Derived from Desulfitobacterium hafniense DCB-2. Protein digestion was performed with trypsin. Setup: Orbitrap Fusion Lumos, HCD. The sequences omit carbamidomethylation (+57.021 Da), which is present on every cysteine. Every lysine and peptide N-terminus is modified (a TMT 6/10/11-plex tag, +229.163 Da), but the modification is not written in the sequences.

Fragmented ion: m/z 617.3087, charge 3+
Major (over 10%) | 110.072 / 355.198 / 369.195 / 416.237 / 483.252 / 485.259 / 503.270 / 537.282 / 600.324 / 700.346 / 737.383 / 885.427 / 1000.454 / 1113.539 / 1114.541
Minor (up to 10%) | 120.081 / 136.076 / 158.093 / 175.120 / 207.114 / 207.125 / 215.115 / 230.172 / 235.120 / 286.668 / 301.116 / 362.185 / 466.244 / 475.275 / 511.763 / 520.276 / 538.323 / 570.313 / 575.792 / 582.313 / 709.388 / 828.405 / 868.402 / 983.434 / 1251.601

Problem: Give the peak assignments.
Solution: 110.072 -> imm. H, 120.081 -> imm. F, 136.076 -> imm. Y, 158.093 -> y1-NH3, 175.120 -> y1, 207.125 -> internal PH-CO, 215.115 -> y2-NH3, 230.172 -> intact tag, 235.120 -> internal PH, 301.116 -> internal DGQ, 362.185 -> y3-NH3, 369.195 -> b5^2+, 416.237 -> b2, 466.244 -> y4, 475.275 -> a3, 483.252 -> b7^2+, 485.259 -> b3-H2O, 503.270 -> b3, 511.763 -> b8^2+, 537.282 -> y5, 575.792 -> b9^2+, 582.313 -> b4-H2O, 600.324 -> b4, 700.346 -> y6, 709.388 -> a5, 737.383 -> b5, 828.405 -> y7, 868.402 -> y8-NH3, 885.427 -> y8, 983.434 -> y9-NH3, 1000.454 -> y9, 1113.539 -> y10, 1114.541 -> y10 isotope

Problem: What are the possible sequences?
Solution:
* ADSPHLDGQYASFGR - almost certain, 99%

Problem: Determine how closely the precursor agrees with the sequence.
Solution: Error in ppm: +4.6 (calculated m/z 617.3059).

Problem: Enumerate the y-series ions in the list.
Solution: y1, y4, y5, y6, y7, y8, y9 and y10.